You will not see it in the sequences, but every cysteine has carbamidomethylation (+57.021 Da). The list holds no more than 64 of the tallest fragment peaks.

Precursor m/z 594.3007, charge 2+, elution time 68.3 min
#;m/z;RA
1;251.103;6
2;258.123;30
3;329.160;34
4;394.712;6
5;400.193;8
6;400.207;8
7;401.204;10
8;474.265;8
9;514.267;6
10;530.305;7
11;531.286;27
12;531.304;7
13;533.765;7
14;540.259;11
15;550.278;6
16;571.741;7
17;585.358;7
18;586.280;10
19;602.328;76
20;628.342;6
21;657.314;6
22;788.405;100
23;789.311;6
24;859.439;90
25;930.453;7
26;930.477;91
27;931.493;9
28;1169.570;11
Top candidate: AWAAWAGEIGR
Confidence in the match: confident, 99%
Competing matches: -
Modified residues: none
Monoisotopic mass: 1186.5883 Da
Precursor error: -1.3 ppm
Intensity explained: 82%
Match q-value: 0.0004
Residues the ladder does not order: A1-W2, E8-R11
Interpreted peaks:
258.123  b(2)+
329.160  b(3)+
394.712  y(7)++
400.193  b(4)+
474.265  y(4)+
514.267  y(5)-NH3+
531.286  y(5)+
550.278  y(10)-NH3++
586.280  b(5)+
602.328  y(6)+
657.314  b(6)+
788.405  y(7)+
859.439  y(8)+
930.477  y(9)+

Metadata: The enzyme used for digestion was trypsin. The mass spectrometer was timsTOF HT.